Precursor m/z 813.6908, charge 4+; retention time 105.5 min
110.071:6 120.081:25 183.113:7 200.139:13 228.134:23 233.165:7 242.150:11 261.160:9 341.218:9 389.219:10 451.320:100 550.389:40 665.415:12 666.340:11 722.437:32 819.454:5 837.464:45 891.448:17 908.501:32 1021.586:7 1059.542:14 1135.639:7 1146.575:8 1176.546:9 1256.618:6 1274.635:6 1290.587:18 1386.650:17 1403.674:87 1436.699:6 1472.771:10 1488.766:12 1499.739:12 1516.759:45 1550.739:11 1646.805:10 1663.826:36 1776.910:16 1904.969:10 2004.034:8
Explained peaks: {"451.320": "y1", "1403.674": "b13", "1516.759": "b14", "837.464": "y5", "550.389": "y2", "1663.826": "b15", "722.437": "y4", "908.501": "y6", "120.081": "imm F", "228.134": "b2", "891.448": "b8", "1386.650": "b13-NH3", "1776.910": "b16", "1059.542": "b10", "200.139": "a2", "1488.766": "a14", "665.415": "y3", "1499.739": "b14-NH3", "666.340": "b6", "242.150": "internal LQ", "1904.969": "b17", "1646.805": "b15-NH3", "389.219": "internal FLQ", "261.160": "internal IF", "341.218": "internal LQV", "2004.034": "b18", "1146.575": "b11", "1135.639": "y8", "233.165": "internal IF-CO", "1021.586": "y7", "1256.618": "b12-H2O", "110.071": "imm H", "1274.635": "b12", "819.454": "y5-H2O"}
Shortlist:
1. INGMIHPQPASQEIFLQVLNLADGDVK(tmtpro)	0.99
PTMs: a TMTpro tag on K27
Formula: C139[13C]7H236N36[15N]2O43S
Mass error: -0.1 ppm
Backbone bonds with an ion: 20 of 26
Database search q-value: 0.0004
From protein: Solute carrier family 15 member 2 (Slc15a2, Q63424)
Location: 401-427
Protein's organism: Rattus norvegicus
Residues whose order the peaks leave open: I1-N2, G3-H6, P7-Q8, P9-A10

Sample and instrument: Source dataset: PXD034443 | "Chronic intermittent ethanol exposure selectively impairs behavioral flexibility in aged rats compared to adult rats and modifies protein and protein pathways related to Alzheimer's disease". The sample material stems from Rattus norvegicus. Sample details: material: hippocampus; time: young adult (8 weeks old at start); tmt mix: ethanol gavage and water gavage rats; fraction: 4. The proteins underwent trypsin digestion. The data come from Q Exactive HF.